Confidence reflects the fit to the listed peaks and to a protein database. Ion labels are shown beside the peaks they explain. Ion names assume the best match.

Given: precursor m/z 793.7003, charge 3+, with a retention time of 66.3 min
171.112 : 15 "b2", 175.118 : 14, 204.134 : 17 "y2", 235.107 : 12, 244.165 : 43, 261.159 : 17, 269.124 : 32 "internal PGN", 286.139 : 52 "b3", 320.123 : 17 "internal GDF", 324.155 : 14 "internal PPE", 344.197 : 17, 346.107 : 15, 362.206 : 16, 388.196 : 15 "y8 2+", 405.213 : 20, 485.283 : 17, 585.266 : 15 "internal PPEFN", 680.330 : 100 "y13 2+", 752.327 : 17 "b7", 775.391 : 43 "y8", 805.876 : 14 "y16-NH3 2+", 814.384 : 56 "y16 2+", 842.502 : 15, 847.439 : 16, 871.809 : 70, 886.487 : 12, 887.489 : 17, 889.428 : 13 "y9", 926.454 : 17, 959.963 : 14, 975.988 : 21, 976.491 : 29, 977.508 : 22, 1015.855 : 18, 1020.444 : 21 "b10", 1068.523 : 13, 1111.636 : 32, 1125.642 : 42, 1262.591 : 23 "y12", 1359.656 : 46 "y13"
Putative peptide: LGDFFGDPGNPPEFNPSGSKDGK (confidence 90%)
PTMs: none
Calculated mass: 2378.0815 Da
Precursor error: -1.0 ppm
Intensity explained: 50%
Bond coverage: 8 of 22
Order not fixed by the main ion series: L1-G2, F4-D7, P8-N10, P12-F14, P16-D21, G22-K23

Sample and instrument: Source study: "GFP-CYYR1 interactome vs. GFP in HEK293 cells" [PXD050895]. The sample derives from Homo sapiens. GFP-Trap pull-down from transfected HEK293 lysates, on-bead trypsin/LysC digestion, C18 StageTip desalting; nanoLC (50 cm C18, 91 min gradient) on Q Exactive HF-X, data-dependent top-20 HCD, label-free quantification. The sample: strain: HEK293; material: cell lysate; extract: GFP-Trap affinity pull-down. The proteins underwent trypsin digestion. The spectra come from Q Exactive HF-X, and fragmentation was by HCD.